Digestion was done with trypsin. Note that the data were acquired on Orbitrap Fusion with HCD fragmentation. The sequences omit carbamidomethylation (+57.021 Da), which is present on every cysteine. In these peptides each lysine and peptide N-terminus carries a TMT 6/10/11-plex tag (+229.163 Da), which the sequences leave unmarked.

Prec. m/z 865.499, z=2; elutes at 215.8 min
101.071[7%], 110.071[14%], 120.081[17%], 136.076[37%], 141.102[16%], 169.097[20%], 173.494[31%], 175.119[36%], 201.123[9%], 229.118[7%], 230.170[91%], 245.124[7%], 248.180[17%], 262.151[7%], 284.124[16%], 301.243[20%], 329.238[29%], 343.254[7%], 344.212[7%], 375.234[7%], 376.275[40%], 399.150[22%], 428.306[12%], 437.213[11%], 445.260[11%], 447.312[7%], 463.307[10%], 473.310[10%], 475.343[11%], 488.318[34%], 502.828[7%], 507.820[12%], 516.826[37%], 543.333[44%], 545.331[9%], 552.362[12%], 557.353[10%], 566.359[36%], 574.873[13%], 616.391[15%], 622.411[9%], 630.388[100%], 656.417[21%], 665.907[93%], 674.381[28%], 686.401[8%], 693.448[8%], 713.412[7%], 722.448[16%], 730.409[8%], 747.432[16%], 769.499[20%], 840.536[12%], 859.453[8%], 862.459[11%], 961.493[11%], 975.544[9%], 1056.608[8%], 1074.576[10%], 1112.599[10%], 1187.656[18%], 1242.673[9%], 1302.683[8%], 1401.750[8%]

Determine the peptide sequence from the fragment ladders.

Precursor m/z 865.499 at 2+ works out to 1728.983 Da neutral mass.

Take water plus a proton (19.018) as the start and read the y series from the C-terminus:
y1 175.119: +156.101 = R
y2 262.151: +87.032 = S
y3 375.234: +113.083 = L/I
y4 488.318: +113.084 = L/I
y 674.381: +186.063 = maybe W, or A + D, or E + G; order not shown
y 961.493: +287.112 = maybe T + W; order not shown
y 1074.576: +113.083 = L/I
y 1187.656: +113.080 = L/I
y 1302.683: +115.027 = D
y 1401.750: +99.067 = V
What remains between the final y ion and the whole peptide (MH+)? 328.24 = V with the terminal +229.16

b series, reading in from the N-terminus, initial value a proton (1.007):
b1 329.238: +328.231 = V with the terminal +229.16
b2 428.306: +99.068 = V
b3 543.333: +115.027 = D
b4 656.417: +113.084 = L/I
b5 769.499: +113.082 = L/I
b6 840.536: +71.037 = A
b8 1056.608: +216.072 = maybe D + T, or E + S; order not shown
b 1242.673: +186.065 = maybe W, or A + D, or E + G; order not shown

That gives VVDLLA<gap 216.072><gap 186.065>LLSR; these steps do not settle the rest. I and L are not distinguished.

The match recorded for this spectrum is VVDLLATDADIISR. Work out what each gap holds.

216.072: TD, 216.075 by calculation
186.065: AD, 186.064 by calculation
Peptide mass: 1728.982 Da (calculated).

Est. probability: 0.99
Peak annotations:
mz,ion
175.119,y1
230.170,whole tag
245.124,y2-NH3
262.151,y2
301.243,a1
329.238,b1
375.234,y3
428.306,b2
437.213,y8-NH3++
488.318,y4
543.333,b3
656.417,b4
674.381,y6
769.499,b5
840.536,b6
961.493,y9
1056.608,b8
1074.576,y10
1187.656,y11
1242.673,b10
1302.683,y12
1401.750,y13